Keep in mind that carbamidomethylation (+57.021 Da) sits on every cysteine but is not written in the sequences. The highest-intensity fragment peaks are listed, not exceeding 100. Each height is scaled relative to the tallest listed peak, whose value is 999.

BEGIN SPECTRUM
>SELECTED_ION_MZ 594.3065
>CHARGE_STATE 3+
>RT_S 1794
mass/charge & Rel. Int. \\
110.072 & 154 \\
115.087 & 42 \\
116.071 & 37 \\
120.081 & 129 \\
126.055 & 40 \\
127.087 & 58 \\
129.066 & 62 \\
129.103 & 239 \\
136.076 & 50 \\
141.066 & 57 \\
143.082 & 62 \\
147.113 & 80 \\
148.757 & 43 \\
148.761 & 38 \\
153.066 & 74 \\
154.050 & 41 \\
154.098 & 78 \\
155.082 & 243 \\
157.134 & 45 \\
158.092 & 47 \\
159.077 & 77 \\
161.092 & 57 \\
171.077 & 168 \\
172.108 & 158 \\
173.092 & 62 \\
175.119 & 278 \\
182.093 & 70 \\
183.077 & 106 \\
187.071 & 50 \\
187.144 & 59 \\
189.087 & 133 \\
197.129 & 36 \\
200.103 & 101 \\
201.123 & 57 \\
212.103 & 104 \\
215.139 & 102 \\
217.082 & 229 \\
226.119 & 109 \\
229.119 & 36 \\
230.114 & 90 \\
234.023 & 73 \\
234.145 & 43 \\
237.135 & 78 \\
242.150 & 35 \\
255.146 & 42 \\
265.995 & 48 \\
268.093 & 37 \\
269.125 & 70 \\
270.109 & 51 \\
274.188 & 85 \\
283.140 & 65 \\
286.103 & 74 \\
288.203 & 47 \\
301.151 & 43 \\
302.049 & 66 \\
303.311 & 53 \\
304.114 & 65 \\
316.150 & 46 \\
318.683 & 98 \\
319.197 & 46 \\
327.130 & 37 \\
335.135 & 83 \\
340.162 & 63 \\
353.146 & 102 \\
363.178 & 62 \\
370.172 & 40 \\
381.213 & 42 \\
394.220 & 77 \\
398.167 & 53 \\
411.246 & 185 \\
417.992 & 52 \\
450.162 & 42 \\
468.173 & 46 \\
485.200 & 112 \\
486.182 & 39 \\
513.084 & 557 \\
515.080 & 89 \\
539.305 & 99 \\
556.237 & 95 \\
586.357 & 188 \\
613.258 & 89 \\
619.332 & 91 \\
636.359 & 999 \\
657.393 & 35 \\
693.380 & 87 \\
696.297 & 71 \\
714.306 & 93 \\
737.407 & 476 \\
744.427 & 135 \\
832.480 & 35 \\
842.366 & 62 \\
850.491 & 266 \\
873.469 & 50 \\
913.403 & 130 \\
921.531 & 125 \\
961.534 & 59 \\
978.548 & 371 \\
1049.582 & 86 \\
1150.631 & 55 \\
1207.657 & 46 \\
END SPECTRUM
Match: QASTDAGTAGALTPQHVR (99%)
Bond coverage: 13 of 17 | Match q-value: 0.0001 | From protein: Transcriptional coactivator YAP1 (Yap1, P46938) | Position in protein: 92-109 | Organism: Mus musculus | Observed mass: 1779.898 Da
What each peak is: 110.072 [H immonium]; 129.066 [AG internal]; 141.066 [AS-H2O internal]; 155.082 [TA-H2O internal]; 158.092 [y1-NH3]; 159.077 [AS internal]; 161.092 [ST-CO internal]; 171.077 [ST-H2O internal]; 172.108 [a2]; 173.092 [TA internal]; 175.119 [y1]; 182.093 [b2-H2O]; 183.077 [b2-NH3]; 187.071 [DA internal]; 187.144 [LT-CO internal]; 189.087 [ST internal]; 197.129 [LT-H2O internal]; 200.103 [b2]; 212.103 [AGT-H2O internal]; 215.139 [LT internal]; 217.082 [TD internal]; 226.119 [PQ internal]; 230.114 [AGT internal]; 237.135 [HV internal]; 242.150 [GAL internal]; 269.125 [b3-H2O]; 270.109 [b3-NH3]; 274.188 [y2]; 286.103 [STD-H2O internal]; 301.151 [AGTA internal]; 304.114 [STD internal]; 318.683 [y5 2+]; 363.178 [PQH internal]; 370.172 [b4-H2O]; 394.220 [y3-NH3]; 411.246 [y3]; 485.200 [b5-H2O]; 486.182 [b5-NH3]; 539.305 [y4]; 556.237 [b6-H2O]; 613.258 [b7-H2O]; 619.332 [y5-NH3]; 636.359 [y5]; 714.306 [b8-H2O]; 737.407 [y6]; 832.480 [y7-H2O]; 842.366 [b10-H2O]; 850.491 [y7]; 913.403 [b11-H2O]; 921.531 [y8]; 978.548 [y9]; 1049.582 [y10]; 1150.631 [y11]; 1207.657 [y12]

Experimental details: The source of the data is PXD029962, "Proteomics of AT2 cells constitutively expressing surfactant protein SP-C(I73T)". The sample originates from Mus musculus. The sample: strain: C57BL/6J; material: isolated lung alveolar type 2 cells; genotype: Sftpc I73T knock-in (I73T/CreERT). Protein digestion was performed with trypsin. Run on Q Exactive HF, fragmented with HCD.